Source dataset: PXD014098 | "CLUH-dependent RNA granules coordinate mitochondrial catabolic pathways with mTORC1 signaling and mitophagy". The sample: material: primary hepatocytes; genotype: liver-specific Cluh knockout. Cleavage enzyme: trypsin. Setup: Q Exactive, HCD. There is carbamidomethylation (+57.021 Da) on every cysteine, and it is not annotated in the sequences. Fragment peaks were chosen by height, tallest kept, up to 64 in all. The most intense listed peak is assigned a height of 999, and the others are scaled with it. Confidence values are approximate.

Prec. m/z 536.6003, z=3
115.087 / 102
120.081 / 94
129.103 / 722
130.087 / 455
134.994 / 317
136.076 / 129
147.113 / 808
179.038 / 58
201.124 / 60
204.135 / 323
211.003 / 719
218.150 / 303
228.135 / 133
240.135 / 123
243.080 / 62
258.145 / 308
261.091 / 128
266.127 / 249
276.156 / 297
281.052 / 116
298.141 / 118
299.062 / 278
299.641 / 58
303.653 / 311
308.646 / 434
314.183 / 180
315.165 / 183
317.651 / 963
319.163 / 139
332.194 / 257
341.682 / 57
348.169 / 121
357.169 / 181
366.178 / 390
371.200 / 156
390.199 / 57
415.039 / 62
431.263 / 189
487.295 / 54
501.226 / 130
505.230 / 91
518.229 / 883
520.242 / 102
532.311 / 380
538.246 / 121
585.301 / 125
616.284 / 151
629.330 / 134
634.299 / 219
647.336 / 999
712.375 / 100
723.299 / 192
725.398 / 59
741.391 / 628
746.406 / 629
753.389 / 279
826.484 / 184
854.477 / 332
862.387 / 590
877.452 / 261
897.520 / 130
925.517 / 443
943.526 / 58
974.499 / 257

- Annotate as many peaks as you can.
  147.113 y1, 204.135 y2, 332.194 y3, 431.263 y4, 532.311 y5, 647.336 y6, 746.406 y7, 877.452 y8, 974.499 y9, 266.127 b3, 634.299 b7, 317.651 b7²⁺, 366.178 b8²⁺, 862.387 b9, 129.103 y1-H2O, 130.087 y1-NH3, 314.183 y3-H2O, 315.165 y3-NH3, 258.145 y5-NH3²⁺, 629.330 y6-H2O, 616.284 b7-H2O, 308.646 b7-H2O²⁺, 201.124 internal TV, 228.135 internal VQ

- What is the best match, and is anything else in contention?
  AGHPSSPPMVDTVQGK (near certain)

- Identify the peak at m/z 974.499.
  The ion y9 accounts for m/z 974.499: the last 9 residues (PMVDTVQGK), charge 1+.